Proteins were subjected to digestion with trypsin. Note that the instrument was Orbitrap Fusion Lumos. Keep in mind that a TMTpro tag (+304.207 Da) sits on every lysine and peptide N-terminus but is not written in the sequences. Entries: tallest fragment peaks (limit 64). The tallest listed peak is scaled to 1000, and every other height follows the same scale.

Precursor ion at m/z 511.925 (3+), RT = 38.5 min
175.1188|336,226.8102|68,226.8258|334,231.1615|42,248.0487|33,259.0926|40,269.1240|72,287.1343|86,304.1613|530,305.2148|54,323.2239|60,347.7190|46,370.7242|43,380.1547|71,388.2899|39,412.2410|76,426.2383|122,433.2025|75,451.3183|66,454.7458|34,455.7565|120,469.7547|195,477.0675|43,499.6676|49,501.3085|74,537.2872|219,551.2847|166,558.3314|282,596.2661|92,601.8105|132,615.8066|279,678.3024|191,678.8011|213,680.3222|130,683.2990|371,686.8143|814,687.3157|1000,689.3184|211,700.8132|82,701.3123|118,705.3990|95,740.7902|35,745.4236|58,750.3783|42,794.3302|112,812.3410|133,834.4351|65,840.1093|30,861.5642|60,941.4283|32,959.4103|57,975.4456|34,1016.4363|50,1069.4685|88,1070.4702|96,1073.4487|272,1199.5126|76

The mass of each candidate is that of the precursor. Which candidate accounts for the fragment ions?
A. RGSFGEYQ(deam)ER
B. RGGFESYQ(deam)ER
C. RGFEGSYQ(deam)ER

Option: B; peptide: RGGFESYQ(deam)ER.

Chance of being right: 0.99
Peak identities:
175.12,y1
304.16,y2
433.20,y3
596.27,y4
683.30,y5
812.34,y6
959.41,y7
1016.44,y8
1073.45,y9
231.16,b1++
426.24,b5++
469.75,b6++
551.28,b7++
615.81,b8++
680.32,b9++
287.13,y2-NH3
794.33,y6-H2O
501.31,b2-NH3
558.33,b3-NH3
705.40,b4-NH3
834.44,b5-NH3
259.09,int(Q(deam)E)
305.21,tag ion